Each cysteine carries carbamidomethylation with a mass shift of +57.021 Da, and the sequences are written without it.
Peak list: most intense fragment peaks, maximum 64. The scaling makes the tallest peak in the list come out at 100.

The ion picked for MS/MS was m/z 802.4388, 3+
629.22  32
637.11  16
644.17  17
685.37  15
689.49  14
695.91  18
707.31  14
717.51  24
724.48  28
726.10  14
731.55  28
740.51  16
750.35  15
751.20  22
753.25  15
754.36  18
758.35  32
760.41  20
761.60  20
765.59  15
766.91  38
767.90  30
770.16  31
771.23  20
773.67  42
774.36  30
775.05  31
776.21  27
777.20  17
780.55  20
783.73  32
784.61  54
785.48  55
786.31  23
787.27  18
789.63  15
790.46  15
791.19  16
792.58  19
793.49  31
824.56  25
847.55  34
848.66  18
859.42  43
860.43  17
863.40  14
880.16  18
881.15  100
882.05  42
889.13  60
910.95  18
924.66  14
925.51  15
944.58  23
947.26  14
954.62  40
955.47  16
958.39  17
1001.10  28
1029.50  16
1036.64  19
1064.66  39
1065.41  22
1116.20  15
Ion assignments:
629.22  y5
758.35  y6 +E
859.42  y7 +T
958.39  y8 +V
1029.50  y9 +A
685.37  y13 2+
1036.64  b9
724.48  b14 2+
889.13  b17 2+ +VTE
1116.20  b21 2+
824.56  b7 or b16 2+
860.43  y7 isotope
Best candidate: LRQEILAVLGPDAAVTEPDLER
Reliability: 90%
Modifications: none; Monoisotopic mass: 2404.2962 Da; Share of listed intensity explained: 20%; Observed mass: 2404.295 Da; Stretches of unproven order: L1-L9, G10-A13, P18-E21

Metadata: Proteins were subjected to digestion with trypsin. Peptides were fragmented with CID. MS2 resolution: low (0.5 m/z tolerance).